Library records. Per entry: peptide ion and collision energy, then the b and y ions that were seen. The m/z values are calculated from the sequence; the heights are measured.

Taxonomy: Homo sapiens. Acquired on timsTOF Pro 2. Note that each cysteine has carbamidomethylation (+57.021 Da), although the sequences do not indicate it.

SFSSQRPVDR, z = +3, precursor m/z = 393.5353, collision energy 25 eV
m/z 235.11 (I 0.43) = b2
m/z 290.15 (I 0.36) = y2
m/z 429.23 (I 0.18) = y7^2+
m/z 472.75 (I 1.00) = y8^2+
m/z 486.27 (I 0.37) = y4
m/z 502.74 (I 0.37) = b9^2+
m/z 546.28 (I 0.33) = y9^2+

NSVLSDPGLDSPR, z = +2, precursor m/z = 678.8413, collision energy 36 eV
m/z 301.15 (I 0.42) = b3
m/z 414.23 (I 0.36) = b4
m/z 501.27 (I 0.69) = b5
m/z 616.29 (I 0.35) = b6
m/z 644.34 (I 0.28) = y6
m/z 741.39 (I 1.00) = y7
m/z 770.37 (I 0.49) = b8
m/z 856.42 (I 0.83) = y8
m/z 883.45 (I 0.38) = b9
m/z 943.45 (I 0.38) = y9
m/z 998.48 (I 0.15) = b10
m/z 1056.53 (I 0.50) = y10
m/z 1155.60 (I 0.27) = y11

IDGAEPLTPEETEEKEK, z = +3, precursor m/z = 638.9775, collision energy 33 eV
m/z 276.16 (I 0.44) = y2
m/z 286.14 (I 0.42) = b3
m/z 357.18 (I 0.69) = b4
m/z 404.25 (I 0.37) = y3
m/z 486.22 (I 0.37) = b5
m/z 533.29 (I 0.42) = y4
m/z 559.76 (I 0.53) = y9^2+
m/z 583.27 (I 0.57) = b6
m/z 610.29 (I 0.47) = y10^2+
m/z 662.34 (I 0.40) = y5
m/z 696.36 (I 0.46) = b7
m/z 715.36 (I 1.00) = y12^2+
m/z 763.38 (I 0.33) = y6
m/z 779.88 (I 0.40) = y13^2+
m/z 797.40 (I 0.38) = b8
m/z 843.91 (I 0.49) = y15^2+
m/z 892.43 (I 0.96) = y7
m/z 901.42 (I 0.48) = y16^2+
m/z 1021.47 (I 0.23) = y8
m/z 1023.50 (I 0.17) = b10
m/z 1118.52 (I 0.40) = y9
m/z 1219.57 (I 0.30) = y10

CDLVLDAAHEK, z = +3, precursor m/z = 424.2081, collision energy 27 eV
m/z 276.06 (I 0.68) = b2
m/z 389.15 (I 1.00) = b3
m/z 392.20 (I 0.76) = y7^2+
m/z 413.21 (I 0.57) = y3
m/z 484.25 (I 0.88) = y4
m/z 488.22 (I 0.55) = b4
m/z 555.29 (I 0.65) = y5
m/z 601.30 (I 0.53) = b5
m/z 670.32 (I 0.88) = y6
m/z 716.33 (I 0.40) = b6
m/z 783.40 (I 0.48) = y7
m/z 882.47 (I 0.42) = y8

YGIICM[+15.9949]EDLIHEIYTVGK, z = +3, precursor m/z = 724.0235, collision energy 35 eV
m/z 404.25 (I 0.89) = y4
m/z 447.26 (I 0.79) = b4
m/z 473.75 (I 0.77) = y8^2+
m/z 607.29 (I 0.86) = b5
m/z 644.35 (I 0.78) = y11^2+
m/z 782.39 (I 0.58) = y13^2+
m/z 809.44 (I 1.00) = y7
m/z 862.41 (I 0.88) = y14^2+
m/z 918.95 (I 0.77) = y15^2+
m/z 946.50 (I 0.82) = y8

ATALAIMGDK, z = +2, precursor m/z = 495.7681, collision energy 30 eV
m/z 262.14 (I 0.67) = y2
m/z 319.16 (I 0.56) = y3
m/z 357.21 (I 0.55) = b4
m/z 450.20 (I 0.73) = y4
m/z 563.29 (I 1.00) = y5
m/z 634.32 (I 0.76) = y6
m/z 729.40 (I 0.45) = b8
m/z 747.41 (I 0.75) = y7
m/z 818.44 (I 0.69) = y8
m/z 919.49 (I 0.30) = y9

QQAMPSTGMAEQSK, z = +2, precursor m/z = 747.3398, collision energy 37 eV
m/z 234.14 (I 1.00) = y2
m/z 328.16 (I 0.85) = b3
m/z 459.20 (I 0.76) = b4
m/z 750.35 (I 0.05) = y7
m/z 801.36 (I 0.92) = b8
m/z 851.39 (I 0.85) = y8
m/z 938.42 (I 0.68) = y9
m/z 1035.48 (I 0.60) = y10
m/z 1237.56 (I 0.39) = y12

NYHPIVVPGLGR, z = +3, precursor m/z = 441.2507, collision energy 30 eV
m/z 250.15 (I 0.28) = y5^2+
m/z 345.22 (I 0.14) = y3
m/z 402.25 (I 0.29) = y4
m/z 412.23 (I 0.15) = b7^2+
m/z 415.17 (I 0.49) = b3
m/z 499.30 (I 1.00) = y5
m/z 512.23 (I 0.08) = b4
m/z 598.37 (I 0.17) = y6
m/z 625.31 (I 0.43) = b5
m/z 724.38 (I 0.29) = b6
m/z 810.52 (I 0.15) = y8
m/z 823.45 (I 0.15) = b7
m/z 907.57 (I 0.09) = y9

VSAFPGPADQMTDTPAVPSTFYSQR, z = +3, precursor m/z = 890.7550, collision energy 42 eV
m/z 258.14 (I 0.29) = b3
m/z 390.21 (I 0.32) = y3
m/z 405.21 (I 1.00) = b4
m/z 493.24 (I 0.95) = y8^2+
m/z 502.27 (I 0.56) = b5
m/z 553.27 (I 0.32) = y4
m/z 559.29 (I 0.54) = b6
m/z 626.82 (I 0.59) = y11^2+
m/z 656.34 (I 0.29) = b7
m/z 727.38 (I 0.44) = b8
m/z 801.39 (I 0.37) = y6
m/z 842.40 (I 0.49) = b9
m/z 888.42 (I 0.28) = y7
m/z 970.46 (I 0.38) = b10
m/z 985.47 (I 0.90) = y8
m/z 1084.54 (I 0.56) = y9
m/z 1101.50 (I 0.23) = b11
m/z 1133.53 (I 0.55) = y21^2+
m/z 1155.58 (I 0.11) = y10
m/z 1317.58 (I 0.26) = b13

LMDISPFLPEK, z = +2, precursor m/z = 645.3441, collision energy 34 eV
m/z 360.16 (I 0.38) = b3
m/z 373.21 (I 0.72) = y3
m/z 560.27 (I 0.16) = b5
m/z 657.33 (I 1.00) = b6
m/z 730.41 (I 0.37) = y6
m/z 817.45 (I 0.49) = y7
m/z 917.48 (I 0.37) = b8
m/z 930.53 (I 0.53) = y8
m/z 1045.56 (I 0.44) = y9

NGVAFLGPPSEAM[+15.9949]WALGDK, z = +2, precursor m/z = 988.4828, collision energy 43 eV
m/z 271.14 (I 0.48) = b3
m/z 342.18 (I 0.37) = b4
m/z 432.25 (I 0.32) = y4
m/z 489.25 (I 0.39) = b5
m/z 503.28 (I 0.44) = y5
m/z 602.33 (I 0.66) = b6
m/z 659.35 (I 1.00) = b7
m/z 836.40 (I 0.29) = y7
m/z 907.43 (I 0.26) = y8
m/z 1317.61 (I 0.24) = y12
m/z 1374.64 (I 0.09) = y13